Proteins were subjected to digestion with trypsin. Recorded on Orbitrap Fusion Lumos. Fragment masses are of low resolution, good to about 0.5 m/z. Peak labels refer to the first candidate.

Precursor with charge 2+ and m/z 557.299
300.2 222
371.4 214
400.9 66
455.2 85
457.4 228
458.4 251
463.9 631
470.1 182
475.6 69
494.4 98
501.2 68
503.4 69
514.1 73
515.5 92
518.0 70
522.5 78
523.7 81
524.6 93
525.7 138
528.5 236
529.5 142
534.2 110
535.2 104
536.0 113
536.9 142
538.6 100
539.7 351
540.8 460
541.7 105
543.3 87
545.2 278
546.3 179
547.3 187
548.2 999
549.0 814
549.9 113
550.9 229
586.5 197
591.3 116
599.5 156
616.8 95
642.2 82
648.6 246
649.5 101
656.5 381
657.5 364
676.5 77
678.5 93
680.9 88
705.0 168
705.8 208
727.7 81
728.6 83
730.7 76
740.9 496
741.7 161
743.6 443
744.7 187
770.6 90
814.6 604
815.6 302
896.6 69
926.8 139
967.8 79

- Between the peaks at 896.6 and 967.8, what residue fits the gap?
  The match is alanine (A): gap 71.2, residue mass 71.0.

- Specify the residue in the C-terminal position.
  K = lysine.

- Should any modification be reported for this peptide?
  No modification to report.

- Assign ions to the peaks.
  - 457.4: y5+
- 528.5: y6+ +A
- 599.5: y7+ +A
- 656.5: y8+ +G
- 743.6: y9+ +S
- 814.6: y10+ +A
- 371.4: b4+
- 458.4: b5+ +S
- 515.5: b6+ +G
- 586.5: b7+ +A
- 896.6: b11+
- 967.8: b12+ +A
- 300.2: b3+ or y7++
- 548.2: precursor-H2O++
- 744.7: y9+ iso1
- 815.6: y10+ iso1

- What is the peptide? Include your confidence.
  1. DAIASGAAPAAAK [near certain, 99%]